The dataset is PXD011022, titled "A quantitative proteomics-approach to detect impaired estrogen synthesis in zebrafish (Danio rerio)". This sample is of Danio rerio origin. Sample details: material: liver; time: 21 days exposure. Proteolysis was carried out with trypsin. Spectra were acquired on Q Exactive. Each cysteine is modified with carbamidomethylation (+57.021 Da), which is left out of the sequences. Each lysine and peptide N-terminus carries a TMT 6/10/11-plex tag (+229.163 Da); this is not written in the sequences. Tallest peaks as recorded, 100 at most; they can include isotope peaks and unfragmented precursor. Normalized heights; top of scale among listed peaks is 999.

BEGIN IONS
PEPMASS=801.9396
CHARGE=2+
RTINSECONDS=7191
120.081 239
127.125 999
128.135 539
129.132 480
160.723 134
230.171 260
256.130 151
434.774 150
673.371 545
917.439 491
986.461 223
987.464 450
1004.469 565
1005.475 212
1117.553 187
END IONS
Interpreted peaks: {"127.125": "reporter ion", "1004.469": "b8", "673.371": "b5", "128.135": "reporter ion", "917.439": "b7", "129.132": "reporter ion", "230.171": "tag ion", "986.461": "b8-H2O", "1005.475": "b8 13C", "1117.553": "b9"}
Possible sequences:
* GLGTDEDSILQLL - fairly confident, 90%
Chemical formula: C67[13C]4H120N15[15N]O25
Calculated monoisotopic mass: 1601.8715 Da
Mass error: -4.3 ppm
Cleavages seen: 4 of 12
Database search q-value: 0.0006
Protein: Annexin (anxa5b, Q803A1)
Species: Danio rerio
Peptide ends: one end was not made by the enzyme